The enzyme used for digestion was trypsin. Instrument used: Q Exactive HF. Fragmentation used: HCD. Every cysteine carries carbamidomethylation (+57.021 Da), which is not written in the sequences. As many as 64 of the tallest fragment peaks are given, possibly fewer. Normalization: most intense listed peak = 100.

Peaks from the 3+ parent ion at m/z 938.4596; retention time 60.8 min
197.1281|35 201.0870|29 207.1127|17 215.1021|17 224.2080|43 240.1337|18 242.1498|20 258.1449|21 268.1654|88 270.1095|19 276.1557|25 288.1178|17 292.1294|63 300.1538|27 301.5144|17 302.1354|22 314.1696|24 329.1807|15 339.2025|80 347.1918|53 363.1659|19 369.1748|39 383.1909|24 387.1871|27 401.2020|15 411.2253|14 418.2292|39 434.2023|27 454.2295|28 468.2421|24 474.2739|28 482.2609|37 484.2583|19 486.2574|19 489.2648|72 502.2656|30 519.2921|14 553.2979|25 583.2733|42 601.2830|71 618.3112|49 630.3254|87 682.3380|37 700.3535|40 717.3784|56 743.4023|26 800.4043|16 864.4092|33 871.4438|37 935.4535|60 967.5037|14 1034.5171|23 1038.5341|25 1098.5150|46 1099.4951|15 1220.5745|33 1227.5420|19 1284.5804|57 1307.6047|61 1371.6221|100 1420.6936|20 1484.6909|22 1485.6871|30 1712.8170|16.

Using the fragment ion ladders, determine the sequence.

At charge 3+, a precursor m/z of 938.4596 gives a neutral mass of 2812.357 Da.

The y ladder begins at 19.018 (water plus a proton) and is read from the C-terminus:
y2 276.1557: +257.1379 = perhaps E + K, or R + T (order unknown)
y3 347.1918: +71.0361 = A
y4 418.2292: +71.0374 = A
y5 489.2648: +71.0356 = A
y6 618.3112: +129.0464 = E
y7 717.3784: +99.0672 = V
y8 864.4092: +147.0308 = M(+15.99)
y9 935.4535: +71.0443 = A
y10 1098.5150: +163.0615 = Y
y11 1227.5420: +129.0270 = E
y12 1284.5804: +57.0384 = G
y13 1371.6221: +87.0417 = S
y14 1484.6909: +113.0688 = L/I
Gap from the last y ion to MH+: 1328.67 = a stretch of undetermined residues

b series, N-terminal end first, starting from the mass of a proton (1.007):
b? 300.1538: +299.1465 = perhaps L/I + W (order unknown)
b? 387.1871: +87.0333 = S
b? 486.2574: +99.0703 = V
b? 601.2830: +115.0256 = D
b? 700.3535: +99.0705 = V
b? 967.5037: +267.1502 = a stretch of undetermined residues
b? 1038.5341: +71.0304 = A

From b 1038.5341, y 1484.6909 and the neutral mass: 291.15 = perhaps K + Y (order unknown)

From these steps alone: <299.1465>SVDV<267.1502>A<291.15>LSGEYAM[Oxidation]VEAAA<257.1379>. Mass does not tell L from I, so L stands for either.

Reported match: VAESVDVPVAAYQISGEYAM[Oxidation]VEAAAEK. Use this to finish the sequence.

299.1465 = VAE (calculated 299.148)
267.1502 = PVA (calculated 267.158)
291.15 = YQ (calculated 291.122)
257.1379 = EK (calculated 257.138)
Calculated mass 2812.348 Da; observed 2812.357 Da.

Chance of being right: 99%
Marked peaks:
m/z 197.13: internal VP
m/z 201.09: internal AE
m/z 215.10: internal VD
m/z 242.15: internal QI
m/z 258.14: y2-H2O
m/z 268.17: internal PVA
m/z 270.11: internal AES-H2O
m/z 276.16: y2
m/z 288.12: internal AES
m/z 292.13: internal YQ
m/z 300.15: b3
m/z 302.14: internal SVD
m/z 314.17: internal VDV
m/z 329.18: y3-H2O
m/z 339.20: internal PVAA
m/z 347.19: y3
m/z 363.17: internal AYQ
m/z 369.17: b4-H2O
m/z 387.19: b4
m/z 401.20: y4-NH3
m/z 411.23: internal VDVP
m/z 418.23: y4
m/z 434.20: internal AAYQ
m/z 468.24: b5-H2O
m/z 486.26: b5
m/z 489.26: y5
m/z 502.27: internal PVAAY
m/z 583.27: b6-H2O
m/z 601.28: b6
m/z 618.31: y6
m/z 630.33: internal PVAAYQ
m/z 682.34: b7-H2O
m/z 700.35: b7
m/z 717.38: y7
m/z 864.41: y8
m/z 935.45: y9
m/z 967.50: b10
m/z 1034.52: y10-CH4SO
m/z 1038.53: b11
m/z 1098.52: y10
m/z 1220.57: y12-CH4SO
m/z 1227.54: y11
m/z 1284.58: y12
m/z 1307.60: y13-CH4SO
m/z 1371.62: y13
m/z 1420.69: y14-CH4SO
m/z 1484.69: y14
m/z 1485.69: y14 M+1